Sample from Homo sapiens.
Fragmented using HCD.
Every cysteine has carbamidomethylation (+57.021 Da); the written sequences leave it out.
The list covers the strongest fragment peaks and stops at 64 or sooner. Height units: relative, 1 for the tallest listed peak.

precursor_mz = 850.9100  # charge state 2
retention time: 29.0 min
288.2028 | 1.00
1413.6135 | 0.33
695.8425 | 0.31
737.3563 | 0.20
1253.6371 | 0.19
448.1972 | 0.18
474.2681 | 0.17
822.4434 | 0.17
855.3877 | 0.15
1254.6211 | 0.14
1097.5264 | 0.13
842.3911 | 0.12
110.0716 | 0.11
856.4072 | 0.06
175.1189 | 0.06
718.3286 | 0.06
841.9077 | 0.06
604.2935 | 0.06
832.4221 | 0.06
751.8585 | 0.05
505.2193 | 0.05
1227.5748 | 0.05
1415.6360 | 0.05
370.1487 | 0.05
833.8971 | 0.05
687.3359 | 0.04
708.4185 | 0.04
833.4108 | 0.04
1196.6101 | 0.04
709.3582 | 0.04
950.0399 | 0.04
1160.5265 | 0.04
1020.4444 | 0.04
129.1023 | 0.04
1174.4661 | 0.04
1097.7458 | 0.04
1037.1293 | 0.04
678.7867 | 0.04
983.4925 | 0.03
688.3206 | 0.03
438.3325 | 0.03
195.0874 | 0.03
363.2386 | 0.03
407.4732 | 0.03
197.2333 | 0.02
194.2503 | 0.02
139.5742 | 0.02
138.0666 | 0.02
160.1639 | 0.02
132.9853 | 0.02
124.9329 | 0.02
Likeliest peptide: YFHGVNKHEDADIR (0.99)
Precursor mass error: -0.7 ppm
Matched intensity: 68%
Protein: Beta-glucuronidase (GUSB, P08236)
Protein positions: 344-357
Species: Homo sapiens
Peaks accounted for:
288.2028 | 1.00 = y2
1413.6135 | 0.33 = b12
695.8425 | 0.31 = y12++
737.3563 | 0.20 = ?
1253.6371 | 0.19 = y11
448.1972 | 0.18 = b3
474.2681 | 0.17 = y4
822.4434 | 0.17 = ?
855.3877 | 0.15 = y7
1254.6211 | 0.14 = ?
1097.5264 | 0.13 = y9
842.3911 | 0.12 = p-NH3++
110.0716 | 0.11 = imm H
856.4072 | 0.06 = ?
175.1189 | 0.06 = y1
718.3286 | 0.06 = b6
841.9077 | 0.06 = p-H2O++
604.2935 | 0.06 = b5
832.4221 | 0.06 = ?
751.8585 | 0.05 = ?
505.2193 | 0.05 = b4
1227.5748 | 0.05 = b10
1415.6360 | 0.05 = ?
370.1487 | 0.05 = ?
833.8971 | 0.05 = ?
687.3359 | 0.04 = y12-NH3++
708.4185 | 0.04 = ?
833.4108 | 0.04 = ?
1196.6101 | 0.04 = y10
709.3582 | 0.04 = ?
950.0399 | 0.04 = ?
1160.5265 | 0.04 = ?
1020.4444 | 0.04 = ?
129.1023 | 0.04 = ?
1174.4661 | 0.04 = ?
1097.7458 | 0.04 = ?
1037.1293 | 0.04 = ?
678.7867 | 0.04 = ?
983.4925 | 0.03 = b8
688.3206 | 0.03 = ?
438.3325 | 0.03 = ?
195.0874 | 0.03 = int HG
363.2386 | 0.03 = ?
407.4732 | 0.03 = ?
197.2333 | 0.02 = ?
194.2503 | 0.02 = ?
139.5742 | 0.02 = ?
138.0666 | 0.02 = ?
160.1639 | 0.02 = ?
132.9853 | 0.02 = ?
124.9329 | 0.02 = ?